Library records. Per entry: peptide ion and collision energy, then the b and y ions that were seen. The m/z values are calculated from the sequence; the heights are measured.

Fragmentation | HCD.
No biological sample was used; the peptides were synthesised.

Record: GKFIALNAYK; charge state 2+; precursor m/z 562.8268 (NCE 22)
[147.113,5] <y1+>
[186.124,56] <b2+>
[310.176,5] <y2+>
[333.192,19] <b3+>
[446.276,19] <b4+>
[495.256,7] <y4+>
[517.313,7] <b5+>
[534.316,2] <y9++>
[608.340,14] <y5+>
[630.397,5] <b6+>
[679.377,42] <y6+>
[792.461,44] <y7+>
[815.477,5] <b8+>
[939.530,100] <y8+>
[978.541,7] <b9+>

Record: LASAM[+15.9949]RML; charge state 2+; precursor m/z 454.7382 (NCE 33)
[132.102,10] <y1+>
[185.128,48] <b2+>
[263.142,3] <y2+>
[272.160,4] <b3+>
[319.162,4] <y5++>
[362.678,4] <y6++>
[389.191,4] <b7++>
[419.243,10] <y3+>
[566.279,28] <y4+>
[637.316,22] <y5+>
[646.334,1] <b6+>
[724.348,100] <y6+>
[777.375,10] <b7+>
[795.385,48] <y7+>

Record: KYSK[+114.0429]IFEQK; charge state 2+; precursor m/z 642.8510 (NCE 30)
[147.113,40] <y1+>
[275.171,45] <y2+>
[292.166,23] <b2+>
[379.198,8] <b3+>
[404.214,18] <y3+>
[441.248,3] <b6++>
[497.272,10] <y7++>
[505.769,8] <b7++>
[551.282,53] <y4+>
[569.798,10] <b8++>
[578.803,11] <y8++>
[621.336,18] <b4+>
[664.366,31] <y5+>
[734.420,35] <b5+>
[881.488,27] <b6+>
[906.504,16] <y6+>
[993.536,100] <y7+>
[1010.531,61] <b7+>
[1138.589,31] <b8+>
[1156.600,77] <y8+>

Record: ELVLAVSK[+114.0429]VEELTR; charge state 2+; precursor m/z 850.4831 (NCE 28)
[175.119,7] <y1+>
[243.134,41] <b2+>
[276.167,9] <y2+>
[342.202,52] <b3+>
[389.251,10] <y3+>
[455.286,15] <b4+>
[494.775,1] <y7++>
[518.293,16] <y4+>
[526.324,40] <b5+>
[527.319,6] <b9++>
[538.291,6] <y8++>
[587.825,8] <y9++>
[623.344,13] <y10++>
[625.392,15] <b6+>
[647.336,25] <y5+>
[679.886,32] <y11++>
[712.424,6] <b7+>
[729.420,22] <y12++>
[746.404,30] <y6+>
[785.962,2] <y13++>
[954.562,3] <b8+>
[988.542,22] <y7+>
[1053.630,4] <b9+>
[1075.574,100] <y8+>
[1174.643,65] <y9+>
[1182.673,3] <b10+>
[1245.680,66] <y10+>
[1311.715,1] <b11+>
[1358.764,30] <y11+>
[1424.800,2] <b12+>
[1457.832,5] <y12+>

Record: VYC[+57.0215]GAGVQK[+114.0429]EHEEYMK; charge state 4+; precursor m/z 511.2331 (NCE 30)
[147.113,55] <y1+>
[263.139,17] <b2+>
[278.153,17] <y2+>
[418.684,5] <y6++>
[423.170,6] <b3+>
[441.217,13] <y3+>
[478.894,4] <y10+++>
[480.191,10] <b4+>
[539.261,5] <b9++>
[540.588,7] <y13+++>
[570.259,13] <y4+>
[593.931,60] <y14+++>
[604.274,37] <y8++>
[608.250,25] <b6+>
[648.286,9] <y15+++>
[668.304,41] <y9++>
[699.302,17] <y5+>
[717.838,23] <y10++>
[746.348,72] <y11++>
[781.867,34] <y12++>
[810.378,100] <y13++>
[836.361,12] <y6+>
[890.393,29] <y14++>
[965.403,11] <y7+>
[1207.541,4] <y8+>

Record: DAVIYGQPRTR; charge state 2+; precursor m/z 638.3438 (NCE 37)
[175.119,18] <y1+>
[187.071,61] <b2+>
[276.167,7] <y2+>
[286.140,100] <b3+>
[357.704,7] <y6++>
[399.224,11] <b4+>
[439.236,25] <y7++>
[495.778,30] <y8++>
[529.320,16] <y4+>
[545.312,20] <y9++>
[580.830,86] <y10++>
[714.401,30] <y6+>
[877.464,48] <y7+>
[990.548,25] <y8+>
[1000.521,5] <b9+>

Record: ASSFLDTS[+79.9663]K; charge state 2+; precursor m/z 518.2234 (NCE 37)
[147.113,38] <y1+>
[159.076,100] <b2+>
[246.108,7] <b3+>
[314.111,28] <y2+>
[322.139,15] <y5++>
[393.177,3] <b4+>
[415.159,8] <y3+>
[530.186,47] <y4+>
[643.270,64] <y5+>
[790.338,23] <y6+>
[877.370,22] <y7+>
[964.402,5] <y8+>

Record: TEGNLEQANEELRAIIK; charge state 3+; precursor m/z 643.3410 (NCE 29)
[147.113,11] <y1+>
[231.098,41] <b2+>
[260.197,10] <y2+>
[288.119,6] <b3+>
[373.281,1] <y3+>
[402.162,5] <b4+>
[444.318,2] <y4+>
[486.298,1] <y8++>
[515.246,3] <b5+>
[543.319,4] <y9++>
[578.838,12] <y10++>
[600.419,3] <y5+>
[642.867,22] <y11++>
[644.289,1] <b6+>
[707.388,41] <y12++>
[713.503,2] <y6+>
[763.930,21] <y13++>
[778.371,1] <b14++>
[820.952,12] <y14++>
[842.546,2] <y7+>
[849.463,100] <y15++>
[913.984,7] <y16++>
[971.588,2] <y8+>
[1085.631,3] <y9+>
[1156.668,5] <y10+>
[1284.727,3] <y11+>
[1413.770,1] <y12+>

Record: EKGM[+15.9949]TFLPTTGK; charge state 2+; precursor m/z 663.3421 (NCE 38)
[147.113,14] <y1+>
[204.134,31] <y2+>
[258.145,6] <b2+>
[305.182,39] <y3+>
[315.166,6] <b3+>
[406.230,11] <y4+>
[462.202,2] <b4+>
[503.282,100] <y5+>
[563.249,2] <b5+>
[598.821,4] <y11++>
[616.366,18] <y6+>
[710.318,2] <b6+>
[763.435,10] <y7+>
[823.402,4] <b7+>
[864.483,11] <y8+>
[1011.518,2] <y9+>
[1068.539,6] <y10+>

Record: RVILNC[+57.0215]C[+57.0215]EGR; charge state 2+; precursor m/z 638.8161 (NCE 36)
[175.119,61] <y1+>
[232.140,100] <y2+>
[361.183,8] <y3+>
[369.261,27] <b3+>
[482.345,26] <b4+>
[521.214,9] <y4+>
[596.388,29] <b5+>
[756.419,22] <b6+>
[795.287,29] <y6+>
[908.371,43] <y7+>
[1021.455,62] <y8+>
[1045.492,37] <b8+>
[1102.513,28] <b9+>
[1120.524,65] <y9+>

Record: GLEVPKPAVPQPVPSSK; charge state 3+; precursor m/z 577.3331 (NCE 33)
[147.113,3] <y1+>
[171.113,24] <b2+>
[234.145,8] <y2+>
[300.155,27] <b3+>
[307.679,3] <y6++>
[321.177,5] <y3+>
[399.224,4] <b4+>
[418.230,100] <y4+>
[420.235,21] <y8++>
[496.277,2] <b5+>
[517.298,4] <y5+>
[553.814,4] <y11++>
[614.351,95] <y6+>
[617.861,2] <y12++>
[666.388,4] <y13++>
[721.424,2] <b7+>
[742.409,2] <y7+>
[792.461,12] <b8+>
[839.462,25] <y8+>
[891.530,23] <b9+>
[1106.620,12] <y11+>
[1116.641,2] <b11+>

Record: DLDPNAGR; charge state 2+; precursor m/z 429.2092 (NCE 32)
[175.119,4] <y1+>
[229.118,19] <b2+>
[232.140,2] <y2+>
[257.640,16] <y5++>
[303.178,5] <y3+>
[315.154,1] <y6++>
[344.145,4] <b3+>
[417.220,10] <y4+>
[514.273,100] <y5+>
[629.300,20] <y6+>